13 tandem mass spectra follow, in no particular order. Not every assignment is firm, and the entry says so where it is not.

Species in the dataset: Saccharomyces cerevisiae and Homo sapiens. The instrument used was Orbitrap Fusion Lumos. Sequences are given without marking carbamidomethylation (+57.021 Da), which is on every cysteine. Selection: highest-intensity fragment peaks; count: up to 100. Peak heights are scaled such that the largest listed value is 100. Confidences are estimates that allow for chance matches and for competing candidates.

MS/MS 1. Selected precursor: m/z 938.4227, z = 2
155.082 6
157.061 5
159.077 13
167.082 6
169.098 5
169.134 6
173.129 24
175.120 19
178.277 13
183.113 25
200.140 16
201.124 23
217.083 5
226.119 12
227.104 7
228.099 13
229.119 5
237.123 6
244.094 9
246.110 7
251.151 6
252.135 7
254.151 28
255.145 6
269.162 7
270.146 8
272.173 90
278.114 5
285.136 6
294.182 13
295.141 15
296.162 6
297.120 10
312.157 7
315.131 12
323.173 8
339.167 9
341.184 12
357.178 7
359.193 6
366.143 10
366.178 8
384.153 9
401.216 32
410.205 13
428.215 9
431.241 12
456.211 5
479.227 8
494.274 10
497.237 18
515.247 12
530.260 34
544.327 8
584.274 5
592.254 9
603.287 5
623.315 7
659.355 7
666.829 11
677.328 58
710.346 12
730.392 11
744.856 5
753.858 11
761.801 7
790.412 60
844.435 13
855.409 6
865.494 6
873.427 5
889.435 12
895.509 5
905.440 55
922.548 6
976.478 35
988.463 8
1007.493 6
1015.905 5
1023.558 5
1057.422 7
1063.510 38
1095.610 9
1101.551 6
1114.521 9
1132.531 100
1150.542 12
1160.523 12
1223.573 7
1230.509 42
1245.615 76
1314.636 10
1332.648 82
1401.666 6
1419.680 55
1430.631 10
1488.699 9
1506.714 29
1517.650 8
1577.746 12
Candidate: LSASSSIS(+79.97)SADLFEEPR
Posterior probability: 95%
Peaks accounted for:
159.08	int SA
173.13	a2
175.12	y1
183.11	b2-H2O
201.12	b2
227.10	int EP
228.10	int SAS-H2O
229.12	int DL
246.11	int SAS
254.15	b3-H2O
255.15	y2-NH3
272.17	y2
341.18	b4-H2O
359.19	b4
401.22	y3
428.22	b5-H2O
515.25	b6-H2O
530.26	y4
623.32	y11-H3PO4++
666.83	y12-H3PO4++
677.33	y5
710.35	y13-H3PO4++
753.86	y14-H3PO4++
790.41	y6
873.43	b10-H3PO4
889.44	precursor-H3PO4++
905.44	y7
976.48	y8
988.46	b11-H3PO4
1063.51	y9
1101.55	b12-H3PO4
1132.53	y10-H3PO4
1230.51	y10
1245.62	y11-H3PO4
1332.65	y12-H3PO4
1419.68	y13-H3PO4
1430.63	y12
1506.71	b15-H3PO4
1517.65	y13
1577.75	y15-H3PO4

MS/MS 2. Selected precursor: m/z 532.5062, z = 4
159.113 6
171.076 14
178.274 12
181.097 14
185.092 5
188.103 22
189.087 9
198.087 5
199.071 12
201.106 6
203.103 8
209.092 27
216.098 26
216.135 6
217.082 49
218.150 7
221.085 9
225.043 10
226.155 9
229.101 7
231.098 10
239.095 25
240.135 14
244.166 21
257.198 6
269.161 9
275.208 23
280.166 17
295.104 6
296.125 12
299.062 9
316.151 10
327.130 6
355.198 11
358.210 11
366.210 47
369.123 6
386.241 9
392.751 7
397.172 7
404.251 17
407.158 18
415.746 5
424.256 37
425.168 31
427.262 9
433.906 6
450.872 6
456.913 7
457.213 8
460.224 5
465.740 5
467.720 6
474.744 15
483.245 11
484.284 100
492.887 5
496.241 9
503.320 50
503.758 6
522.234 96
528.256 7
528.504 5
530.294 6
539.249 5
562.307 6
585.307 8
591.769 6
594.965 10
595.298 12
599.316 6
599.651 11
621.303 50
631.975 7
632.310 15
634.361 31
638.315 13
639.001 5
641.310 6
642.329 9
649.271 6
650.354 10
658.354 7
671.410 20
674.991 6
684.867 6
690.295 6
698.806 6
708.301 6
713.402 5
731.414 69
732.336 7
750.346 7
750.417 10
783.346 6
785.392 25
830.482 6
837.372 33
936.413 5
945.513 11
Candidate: NTETSKS(+79.97)PEKDVPMVEKK
Posterior probability: 90%
Other contenders: NTETS(+79.97)KSPEKDVPMVEKK - 5%
The site of the modification is ambiguous.
Peaks accounted for under the best match:
188.10	a2
198.09	b2-H2O
199.07	b2-NH3
216.10	b2
257.20	y2-H2O
275.21	y2
327.13	b3-H2O
355.20	int PEK
366.21	y6++
386.24	y3-H2O
404.25	y3
415.75	y7++
433.91	y11+++
457.21	int PMVE
503.32	y4
528.26	precursor-NH3++++
528.50	precursor-NH3++++ 13C
585.31	int PMVEK
594.97	y15+++
595.30	y15+++ 13C
634.36	y5
649.27	b11++
650.35	y11++
684.87	y12-H3PO4++
690.30	b12-NH3++
698.81	b12++
713.40	y6-H2O
731.41	y6
830.48	y7
945.51	y8

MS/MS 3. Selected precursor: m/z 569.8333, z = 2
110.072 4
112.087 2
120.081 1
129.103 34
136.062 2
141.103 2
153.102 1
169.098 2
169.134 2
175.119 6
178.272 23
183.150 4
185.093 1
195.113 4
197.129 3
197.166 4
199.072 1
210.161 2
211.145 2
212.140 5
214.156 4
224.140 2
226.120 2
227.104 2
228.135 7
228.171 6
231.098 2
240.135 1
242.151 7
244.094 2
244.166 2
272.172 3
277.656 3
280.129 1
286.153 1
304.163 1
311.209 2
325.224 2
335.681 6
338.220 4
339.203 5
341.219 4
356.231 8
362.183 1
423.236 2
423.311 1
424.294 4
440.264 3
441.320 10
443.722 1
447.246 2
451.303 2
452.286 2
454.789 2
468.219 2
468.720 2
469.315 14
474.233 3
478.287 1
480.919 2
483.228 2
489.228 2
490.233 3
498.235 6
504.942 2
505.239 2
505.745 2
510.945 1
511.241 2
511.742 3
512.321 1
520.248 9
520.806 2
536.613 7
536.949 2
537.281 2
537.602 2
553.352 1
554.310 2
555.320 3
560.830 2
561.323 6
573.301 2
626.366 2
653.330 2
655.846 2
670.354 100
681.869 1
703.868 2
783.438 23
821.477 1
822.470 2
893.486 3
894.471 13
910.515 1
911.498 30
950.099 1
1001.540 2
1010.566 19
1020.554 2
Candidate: unknown

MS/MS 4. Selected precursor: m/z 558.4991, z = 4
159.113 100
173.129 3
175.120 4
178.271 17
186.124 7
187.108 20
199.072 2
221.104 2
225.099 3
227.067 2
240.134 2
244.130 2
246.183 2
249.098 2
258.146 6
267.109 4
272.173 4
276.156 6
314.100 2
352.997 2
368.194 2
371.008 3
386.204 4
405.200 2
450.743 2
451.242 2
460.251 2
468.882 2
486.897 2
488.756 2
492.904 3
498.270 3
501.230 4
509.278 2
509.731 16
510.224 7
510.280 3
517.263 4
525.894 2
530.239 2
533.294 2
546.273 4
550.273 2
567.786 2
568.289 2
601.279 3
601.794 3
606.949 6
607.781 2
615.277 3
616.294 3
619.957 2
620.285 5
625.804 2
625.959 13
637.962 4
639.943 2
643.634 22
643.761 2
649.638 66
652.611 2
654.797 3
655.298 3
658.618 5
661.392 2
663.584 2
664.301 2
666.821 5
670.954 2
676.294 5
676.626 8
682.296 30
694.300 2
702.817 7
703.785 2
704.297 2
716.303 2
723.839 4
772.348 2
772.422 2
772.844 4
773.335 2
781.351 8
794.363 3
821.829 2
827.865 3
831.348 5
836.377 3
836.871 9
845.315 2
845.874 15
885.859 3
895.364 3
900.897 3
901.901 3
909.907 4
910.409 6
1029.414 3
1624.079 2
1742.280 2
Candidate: SVAGKEDNTDT(+79.97)DQEKKEEK
Posterior probability: 65%
Other contenders: SVAGKEDNT(+79.97)DTDQEKKEEK - 30%
The site of the modification is ambiguous.
Peaks accounted for under the best match:
159.11	a2
186.12	int GK
187.11	b2
240.13	b3-H2O
258.15	b3
276.16	y2
368.19	int QEK-H2O
386.20	int QEK
405.20	y3
450.74	y7-H2O++
451.24	y7-NH3++
501.23	int DQEK
517.26	y8++
533.29	y4
616.29	y10-H3PO4++
652.61	b17+++
658.62	y16+++
661.39	y5
666.82	y11-H3PO4++
682.30	y17+++
723.84	y12-H3PO4++
772.42	y6-H2O
781.35	y13-H3PO4++
821.83	y13-NH3++
845.87	y14-H3PO4++
885.86	y14-H2O++

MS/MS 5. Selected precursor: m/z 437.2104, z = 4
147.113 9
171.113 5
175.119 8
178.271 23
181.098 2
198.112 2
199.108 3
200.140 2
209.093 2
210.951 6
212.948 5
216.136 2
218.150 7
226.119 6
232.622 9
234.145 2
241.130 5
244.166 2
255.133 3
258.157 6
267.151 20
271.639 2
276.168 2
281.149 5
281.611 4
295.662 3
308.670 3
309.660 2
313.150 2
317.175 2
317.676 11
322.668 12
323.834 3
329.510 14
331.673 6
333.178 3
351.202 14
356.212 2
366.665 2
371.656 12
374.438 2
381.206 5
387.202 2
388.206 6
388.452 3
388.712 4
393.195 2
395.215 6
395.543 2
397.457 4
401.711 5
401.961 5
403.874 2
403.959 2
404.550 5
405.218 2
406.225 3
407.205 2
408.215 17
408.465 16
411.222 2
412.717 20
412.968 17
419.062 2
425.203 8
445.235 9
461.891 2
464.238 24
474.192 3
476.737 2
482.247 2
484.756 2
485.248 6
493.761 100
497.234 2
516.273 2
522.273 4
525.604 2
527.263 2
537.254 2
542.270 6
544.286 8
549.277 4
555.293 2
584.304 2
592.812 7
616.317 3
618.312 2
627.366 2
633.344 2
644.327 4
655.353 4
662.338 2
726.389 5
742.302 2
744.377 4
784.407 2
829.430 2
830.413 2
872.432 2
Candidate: TRHS(+79.97)PTPQQSNRTR
Posterior probability: 99%
Peaks accounted for:
171.11	int PT-CO
175.12	y1
181.10	int PT-H2O
198.11	b3++
199.11	int PT
226.12	int PQ
232.62	b4-H3PO4++
241.13	b2-NH3
258.16	b2
276.17	y2
281.15	b5-H3PO4++
281.61	b4++
317.18	y5++
329.51	y8+++
331.67	b6-H3PO4++
371.66	b6-H2O++
381.21	y6++
395.22	b3
395.54	y10+++
412.72	precursor-H3PO4++++
412.97	precursor-H3PO4++++ 13C
445.24	y7++
464.24	b4-H3PO4
484.76	y8-H2O++
485.25	y8-NH3++
493.76	y8++
544.29	y9++
584.30	y10-NH3++
592.81	y10++
616.32	y5-NH3
633.34	y5
662.34	b6-H3PO4
742.30	b6-H2O
744.38	y6-NH3
872.43	y7-NH3

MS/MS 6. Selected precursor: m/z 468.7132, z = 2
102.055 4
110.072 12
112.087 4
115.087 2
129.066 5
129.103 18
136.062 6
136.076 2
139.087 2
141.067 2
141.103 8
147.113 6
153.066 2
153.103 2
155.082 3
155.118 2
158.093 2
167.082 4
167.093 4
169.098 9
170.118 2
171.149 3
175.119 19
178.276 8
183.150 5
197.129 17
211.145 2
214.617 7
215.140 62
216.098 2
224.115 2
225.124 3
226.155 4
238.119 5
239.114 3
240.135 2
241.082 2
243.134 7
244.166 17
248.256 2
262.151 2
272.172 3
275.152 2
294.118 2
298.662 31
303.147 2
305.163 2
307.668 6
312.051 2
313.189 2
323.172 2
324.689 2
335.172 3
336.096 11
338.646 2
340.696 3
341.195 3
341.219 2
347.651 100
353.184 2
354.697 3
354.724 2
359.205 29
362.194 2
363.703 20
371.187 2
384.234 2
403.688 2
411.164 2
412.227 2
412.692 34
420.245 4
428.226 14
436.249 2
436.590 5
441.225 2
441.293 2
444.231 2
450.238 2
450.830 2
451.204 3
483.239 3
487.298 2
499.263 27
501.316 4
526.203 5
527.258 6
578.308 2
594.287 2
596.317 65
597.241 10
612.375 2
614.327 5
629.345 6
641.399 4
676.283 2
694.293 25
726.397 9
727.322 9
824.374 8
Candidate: EIPAS(+79.97)PSR
Posterior probability: 99%
Peaks accounted for:
102.06	a1
112.09	immonium R-NH3
141.10	int PA-CO
158.09	y1-NH3
169.10	int PA
175.12	y1
183.15	int IP-CO
211.15	int IP
214.62	y4-H3PO4++
215.14	a2
225.12	b2-H2O
243.13	b2
262.15	y2
298.66	y6-H3PO4++
336.10	int PAS(+79.97)
338.65	y6-H2O++
341.20	y3-H2O
347.65	y6++
359.21	y3
428.23	y4-H3PO4
499.26	y5-H3PO4
526.20	y4
596.32	y6-H3PO4
597.24	y5
676.28	y6-H2O
694.29	y6

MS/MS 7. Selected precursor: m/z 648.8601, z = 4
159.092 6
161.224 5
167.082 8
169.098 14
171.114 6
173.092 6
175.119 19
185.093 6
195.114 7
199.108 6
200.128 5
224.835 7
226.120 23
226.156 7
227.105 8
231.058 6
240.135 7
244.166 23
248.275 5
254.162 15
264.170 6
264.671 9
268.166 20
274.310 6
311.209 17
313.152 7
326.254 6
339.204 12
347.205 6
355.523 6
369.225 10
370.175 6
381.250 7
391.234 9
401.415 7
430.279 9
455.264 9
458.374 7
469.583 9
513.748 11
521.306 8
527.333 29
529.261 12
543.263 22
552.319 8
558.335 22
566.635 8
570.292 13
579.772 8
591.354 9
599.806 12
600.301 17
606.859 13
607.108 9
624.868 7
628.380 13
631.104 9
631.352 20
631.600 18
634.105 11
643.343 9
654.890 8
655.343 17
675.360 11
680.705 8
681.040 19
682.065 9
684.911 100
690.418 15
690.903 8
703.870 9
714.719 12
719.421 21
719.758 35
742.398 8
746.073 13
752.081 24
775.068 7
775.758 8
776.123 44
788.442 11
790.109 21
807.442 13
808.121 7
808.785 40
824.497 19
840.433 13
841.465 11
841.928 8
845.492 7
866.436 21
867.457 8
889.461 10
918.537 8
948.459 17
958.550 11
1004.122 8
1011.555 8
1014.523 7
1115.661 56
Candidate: APGLLTPRPPGS(+79.97)PRPPPPVTPAALR
Posterior probability: 95%
Other contenders: APGLLT(+79.97)PRPPGSPRPPPPVTPAALR - 5%
The site of the modification is ambiguous.
Peaks accounted for under the best match:
169.10	b2
175.12	y1
226.12	b3
240.14	int PAA
264.17	y5++
268.17	int PGL
311.21	a4
339.20	b4
381.25	int PGLL
391.23	int PPPV
430.28	y4
527.33	y5
558.34	y11++
628.38	y6
631.10	y24++++
631.35	y24++++ 13C
631.60	y24++++ 13C2
680.71	y19+++
681.04	y19+++ 13C
684.91	y13++
719.42	y14-H3PO4++
752.08	y21+++
808.79	y23+++
824.50	y8
1011.56	y19-H2O++
1115.66	y11

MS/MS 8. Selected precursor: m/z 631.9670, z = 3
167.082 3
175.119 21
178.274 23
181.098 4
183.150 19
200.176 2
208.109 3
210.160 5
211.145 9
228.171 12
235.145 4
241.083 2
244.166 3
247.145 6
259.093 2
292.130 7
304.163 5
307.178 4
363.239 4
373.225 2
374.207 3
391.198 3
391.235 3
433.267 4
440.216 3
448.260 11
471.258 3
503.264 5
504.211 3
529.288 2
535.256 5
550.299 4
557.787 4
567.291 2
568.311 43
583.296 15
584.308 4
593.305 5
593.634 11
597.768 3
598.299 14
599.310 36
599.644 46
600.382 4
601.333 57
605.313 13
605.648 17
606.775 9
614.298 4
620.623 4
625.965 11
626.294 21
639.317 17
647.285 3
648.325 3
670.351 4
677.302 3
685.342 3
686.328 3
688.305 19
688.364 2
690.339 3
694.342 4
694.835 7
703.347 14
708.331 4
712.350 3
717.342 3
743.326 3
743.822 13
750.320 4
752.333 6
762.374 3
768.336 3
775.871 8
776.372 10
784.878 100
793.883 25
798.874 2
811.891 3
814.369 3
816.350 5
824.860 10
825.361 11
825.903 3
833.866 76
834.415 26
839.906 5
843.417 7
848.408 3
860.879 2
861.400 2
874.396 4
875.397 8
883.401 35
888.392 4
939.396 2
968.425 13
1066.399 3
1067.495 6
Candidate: KVYQYSNSRS(+79.97)PSLER
Posterior probability: 60%
Other contenders: KVYQYS(+79.97)NSRSPSLER - 35%
The site of the modification is ambiguous.
Peaks accounted for under the best match:
175.12	y1
200.18	a2
210.16	b2-H2O
211.15	b2-NH3
228.17	b2
292.13	int YQ
304.16	y2
363.24	a3
373.23	b3-H2O
374.21	b3-NH3
391.20	int VYQ
391.24	b3
557.79	y10-H3PO4++
584.31	y5-NH3
597.77	y10-H2O++
598.30	b10-H3PO4++
599.31	precursor-H3PO4+++
599.64	precursor-H3PO4+++ 13C
601.33	y5
606.78	y10++
625.97	precursor-H2O+++
626.29	precursor-NH3+++
639.32	y11-H3PO4++
647.29	b10++
670.35	y6-H3PO4
688.31	y11++
690.34	b12-H3PO4++
703.35	y12-H3PO4++
743.33	y12-H2O++
743.82	y12-NH3++
750.32	y6-H2O
752.33	y12++
768.34	y6
784.88	y13-H3PO4++
824.86	y13-H2O++
825.36	y13-H2O++ 13C
833.87	y13++
834.42	y14-H3PO4++
874.40	y14-H2O++

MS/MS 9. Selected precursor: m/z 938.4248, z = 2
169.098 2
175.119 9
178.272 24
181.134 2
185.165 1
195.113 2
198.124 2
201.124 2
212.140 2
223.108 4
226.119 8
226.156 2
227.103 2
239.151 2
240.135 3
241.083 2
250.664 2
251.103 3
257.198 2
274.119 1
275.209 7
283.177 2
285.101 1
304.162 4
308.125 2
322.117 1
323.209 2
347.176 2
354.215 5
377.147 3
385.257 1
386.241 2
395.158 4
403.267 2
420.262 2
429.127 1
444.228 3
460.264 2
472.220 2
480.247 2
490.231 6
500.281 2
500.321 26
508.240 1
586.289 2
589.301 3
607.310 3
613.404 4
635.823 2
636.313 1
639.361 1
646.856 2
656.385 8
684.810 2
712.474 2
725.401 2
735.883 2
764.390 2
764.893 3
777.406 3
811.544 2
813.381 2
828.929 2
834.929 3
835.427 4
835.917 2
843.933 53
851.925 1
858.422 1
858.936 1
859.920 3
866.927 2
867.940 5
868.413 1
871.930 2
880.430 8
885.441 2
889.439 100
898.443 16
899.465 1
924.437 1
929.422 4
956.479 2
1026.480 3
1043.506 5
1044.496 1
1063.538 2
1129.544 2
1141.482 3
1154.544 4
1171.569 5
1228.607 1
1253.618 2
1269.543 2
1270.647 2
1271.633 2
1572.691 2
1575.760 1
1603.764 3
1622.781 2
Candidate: SYGSLVQSACS(+79.97)PVRER
Posterior probability: 98%
Peaks accounted for:
175.12	y1
201.12	int SL
223.11	a2
251.10	b2
304.16	y2
308.13	b3
377.15	b4-H2O
395.16	b4
460.26	y3
480.25	a5
490.23	b5-H2O
508.24	b5
586.29	y10-H3PO4++
589.30	b6-H2O
607.31	b6
635.82	y11-H3PO4++
639.36	y5-NH3
656.39	y5
684.81	y11++
725.40	y6-H3PO4
735.88	y13-H3PO4++
764.39	y14-H3PO4++
764.89	y14-H3PO4++ 13C
813.38	y14++
885.44	y7-H3PO4
889.44	precursor-H3PO4++
929.42	precursor-H2O++
956.48	y8-H3PO4
1043.51	y9-H3PO4
1044.50	y9-H3PO4 13C
1141.48	y9
1171.57	y10-H3PO4
1269.54	y10
1270.65	y11-H3PO4
1271.63	y11-H3PO4 13C
1572.69	b14
1603.76	b15-H3PO4

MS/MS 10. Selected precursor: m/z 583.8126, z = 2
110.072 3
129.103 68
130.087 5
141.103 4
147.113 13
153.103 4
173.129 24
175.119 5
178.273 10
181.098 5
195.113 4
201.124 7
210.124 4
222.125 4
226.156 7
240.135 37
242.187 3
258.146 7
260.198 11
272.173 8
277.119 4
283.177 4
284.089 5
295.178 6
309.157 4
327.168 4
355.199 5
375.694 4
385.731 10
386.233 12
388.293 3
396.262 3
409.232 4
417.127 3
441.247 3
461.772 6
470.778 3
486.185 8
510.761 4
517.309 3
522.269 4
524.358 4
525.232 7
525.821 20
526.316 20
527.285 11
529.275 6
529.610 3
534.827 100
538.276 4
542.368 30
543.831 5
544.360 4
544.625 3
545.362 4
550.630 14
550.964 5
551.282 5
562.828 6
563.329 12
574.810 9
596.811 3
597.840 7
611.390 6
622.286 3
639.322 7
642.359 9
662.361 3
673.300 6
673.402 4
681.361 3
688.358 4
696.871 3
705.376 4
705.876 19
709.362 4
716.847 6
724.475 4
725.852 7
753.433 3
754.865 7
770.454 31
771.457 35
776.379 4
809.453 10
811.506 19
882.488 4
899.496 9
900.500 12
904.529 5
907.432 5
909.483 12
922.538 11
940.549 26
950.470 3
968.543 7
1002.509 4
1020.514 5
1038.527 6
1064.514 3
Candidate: KESLS(+79.97)PGKLK
Posterior probability: 98%
Peaks accounted for:
129.10	y1-H2O
130.09	y1-NH3
147.11	y1
240.14	b2-H2O
242.19	y2-H2O
258.15	b2
260.20	y2
283.18	int PGK
327.17	b3-H2O
388.29	y3
396.26	int PGKL
461.77	b9-H3PO4++
470.78	y9-H3PO4++
510.76	b9++
527.29	b5-H3PO4
534.83	precursor-H3PO4++
542.37	y5
574.81	precursor-H2O++
611.39	y6-H3PO4
681.36	b7-H3PO4
709.36	y6
724.48	y7-H3PO4
809.45	b8-H3PO4
811.51	y8-H3PO4
907.43	b8
909.48	y8
922.54	b9-H3PO4
940.55	y9-H3PO4
1002.51	b9-H2O
1020.51	b9
1038.53	y9

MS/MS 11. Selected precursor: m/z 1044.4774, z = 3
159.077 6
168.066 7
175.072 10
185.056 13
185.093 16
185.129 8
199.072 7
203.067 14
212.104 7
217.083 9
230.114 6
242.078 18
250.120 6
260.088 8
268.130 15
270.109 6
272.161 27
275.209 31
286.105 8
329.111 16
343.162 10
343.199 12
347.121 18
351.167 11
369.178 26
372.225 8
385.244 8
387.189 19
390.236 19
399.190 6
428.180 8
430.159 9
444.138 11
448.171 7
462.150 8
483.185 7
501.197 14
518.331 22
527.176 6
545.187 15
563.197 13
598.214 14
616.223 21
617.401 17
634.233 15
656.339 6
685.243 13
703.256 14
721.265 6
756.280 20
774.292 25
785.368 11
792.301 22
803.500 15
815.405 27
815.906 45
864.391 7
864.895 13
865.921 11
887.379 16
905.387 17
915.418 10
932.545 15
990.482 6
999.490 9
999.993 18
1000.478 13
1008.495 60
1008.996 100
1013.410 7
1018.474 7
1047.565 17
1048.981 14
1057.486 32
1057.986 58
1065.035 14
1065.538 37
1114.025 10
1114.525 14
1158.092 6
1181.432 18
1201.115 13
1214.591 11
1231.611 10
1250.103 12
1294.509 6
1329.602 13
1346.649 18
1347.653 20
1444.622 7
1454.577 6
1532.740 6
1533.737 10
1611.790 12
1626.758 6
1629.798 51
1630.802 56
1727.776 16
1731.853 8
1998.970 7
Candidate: DSGSDTASAIIPSTTPSVDS(+79.97)DDESVVKDKK
Posterior probability: 99%
Peaks accounted for:
159.08	int AS
175.07	a2
185.06	b2-H2O
185.09	int PS
185.13	int AI
199.07	int DT-H2O
203.07	b2
212.10	int ASA-H2O
217.08	int DT
230.11	int ASA
242.08	b3-H2O
260.09	b3
272.16	int SAI
275.21	y2
329.11	b4-H2O
343.20	int VKD
347.12	b4
372.23	y3-H2O
385.24	int SAII
387.19	int PSTT
390.24	y3
399.19	int PSVD
444.14	b5-H2O
462.15	b5
518.33	y4
545.19	b6-H2O
563.20	b6
616.22	b7-H2O
617.40	y5
634.23	b7
703.26	b8-H2O
721.27	b8
774.29	b9-H2O
792.30	b9
803.50	y7
815.41	y15-H3PO4++
815.91	y15-H3PO4++ 13C
864.39	y15++
864.90	y15++ 13C
865.92	y16-H3PO4++
887.38	b10-H2O
905.39	b10
932.55	y8
990.48	a11
1008.50	y19-H3PO4++
1009.00	y19-H3PO4++ 13C
1018.47	b11
1047.57	y9
1057.49	y19++
1057.99	y19++ 13C
1065.04	y20-H3PO4++
1114.03	y20++
1114.53	y20++ 13C
1231.61	y11-H3PO4
1329.60	y11
1346.65	y12-H3PO4
1347.65	y12-H3PO4 13C
1444.62	y12
1532.74	y14-H3PO4
1533.74	y14-H3PO4 13C
1629.80	y15-H3PO4
1630.80	y15-H3PO4 13C
1727.78	y15

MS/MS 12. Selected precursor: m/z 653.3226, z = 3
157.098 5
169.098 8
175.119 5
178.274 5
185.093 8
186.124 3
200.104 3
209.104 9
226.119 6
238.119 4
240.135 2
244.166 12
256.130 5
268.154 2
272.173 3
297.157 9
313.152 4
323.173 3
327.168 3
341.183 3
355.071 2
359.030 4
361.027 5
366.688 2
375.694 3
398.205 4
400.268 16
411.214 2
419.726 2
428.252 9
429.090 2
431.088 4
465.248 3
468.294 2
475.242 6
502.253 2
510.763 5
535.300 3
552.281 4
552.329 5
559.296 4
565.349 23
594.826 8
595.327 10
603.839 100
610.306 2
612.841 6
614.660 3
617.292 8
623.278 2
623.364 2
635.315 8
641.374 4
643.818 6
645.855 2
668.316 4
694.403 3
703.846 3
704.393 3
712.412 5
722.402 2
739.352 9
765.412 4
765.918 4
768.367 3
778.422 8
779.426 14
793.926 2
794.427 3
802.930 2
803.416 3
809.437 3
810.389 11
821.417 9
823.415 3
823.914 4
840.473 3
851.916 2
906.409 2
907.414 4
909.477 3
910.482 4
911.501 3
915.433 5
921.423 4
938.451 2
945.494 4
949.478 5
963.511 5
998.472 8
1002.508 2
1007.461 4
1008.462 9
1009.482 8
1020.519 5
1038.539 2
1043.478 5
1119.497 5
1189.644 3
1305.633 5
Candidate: SPAGPAATPAQAQAAST(+79.97)PRK
Posterior probability: 80%
Other contenders: SPAGPAATPAQAQAAS(+79.97)TPRK - 20%
The site of the modification is ambiguous.
Peaks accounted for under the best match:
157.10	a2
185.09	b2
226.12	int PAG
238.12	b3-H2O
240.14	int PAA
256.13	b3
297.16	int PAQ
313.15	b4
323.17	int PAGP
341.18	int PAAT
398.21	int TPAQ
400.27	y3
465.25	int PAGPAA
552.28	b7
635.32	b8-H2O
641.37	y6-H3PO4
668.32	y5
703.85	y13++
712.41	y7-H3PO4
739.35	y6
802.93	y17-H3PO4++
803.42	b10-H2O
810.39	y7
821.42	b10
823.42	y16++
823.91	y16++ 13C
840.47	y8-H3PO4
851.92	y17++
911.50	y9-H3PO4
921.42	y8-NH3
938.45	y8
949.48	b11
1002.51	b12-H2O
1009.48	y9
1020.52	b12
1305.63	y12

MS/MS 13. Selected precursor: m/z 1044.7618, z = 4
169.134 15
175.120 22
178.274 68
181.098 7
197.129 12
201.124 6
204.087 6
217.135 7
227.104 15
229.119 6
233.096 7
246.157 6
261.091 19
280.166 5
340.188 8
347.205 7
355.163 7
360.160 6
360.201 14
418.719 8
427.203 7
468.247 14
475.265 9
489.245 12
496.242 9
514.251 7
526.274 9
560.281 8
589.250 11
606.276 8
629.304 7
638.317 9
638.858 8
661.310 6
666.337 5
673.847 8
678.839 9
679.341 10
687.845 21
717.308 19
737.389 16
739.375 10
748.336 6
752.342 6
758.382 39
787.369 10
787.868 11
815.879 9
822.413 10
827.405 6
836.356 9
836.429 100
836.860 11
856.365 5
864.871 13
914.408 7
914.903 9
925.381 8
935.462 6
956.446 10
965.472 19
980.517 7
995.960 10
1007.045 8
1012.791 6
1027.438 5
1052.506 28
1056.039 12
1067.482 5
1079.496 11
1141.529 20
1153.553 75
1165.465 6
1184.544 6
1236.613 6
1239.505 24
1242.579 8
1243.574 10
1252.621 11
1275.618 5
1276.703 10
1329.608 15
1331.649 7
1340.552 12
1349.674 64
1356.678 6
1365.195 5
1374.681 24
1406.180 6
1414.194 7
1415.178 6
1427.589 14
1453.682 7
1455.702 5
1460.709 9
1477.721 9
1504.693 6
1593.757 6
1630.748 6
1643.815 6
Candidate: NRSS(+79.97)VKTPEPVVPTAPELQPSTSTDQPVTSEPTYQATR
Posterior probability: 50%
Other contenders: NRS(+79.97)SVKTPEPVVPTAPELQPSTSTDQPVTSEPTYQATR - 40%; NRSSVKT(+79.97)PEPVVPTAPELQPSTSTDQPVTSEPTYQATR - 10%
The site of the modification is ambiguous.
Peaks accounted for under the best match:
169.13	int PV-CO
175.12	y1
197.13	int PV
201.12	int VT
227.10	int PE
340.19	int PEL
347.21	y3
418.72	y7++
427.20	b7++
468.25	int PELQ
475.27	y4
496.24	int PTAPE
514.25	int PVTSE
526.27	b5-H3PO4
589.25	int PSTSTD
629.30	b11-H2O++
638.86	b12-H3PO4++
666.34	y12-H2O++
678.84	b12-H2O++
679.34	b12-H2O++ 13C
687.85	b12++
739.38	y6
752.34	b6
822.41	b15++
836.43	y7
935.46	b17++
965.47	y8
1007.05	b19-H3PO4++
1052.51	y9
1056.04	b19++
1079.50	b9
1153.55	y10
1252.62	y11
1275.62	b11
1276.70	b12-H3PO4
1349.67	y12
1356.68	b12-H2O
1365.20	b26-H3PO4++
1374.68	b12
1414.19	b26++
1460.71	y13-NH3
1477.72	y13
1643.82	b15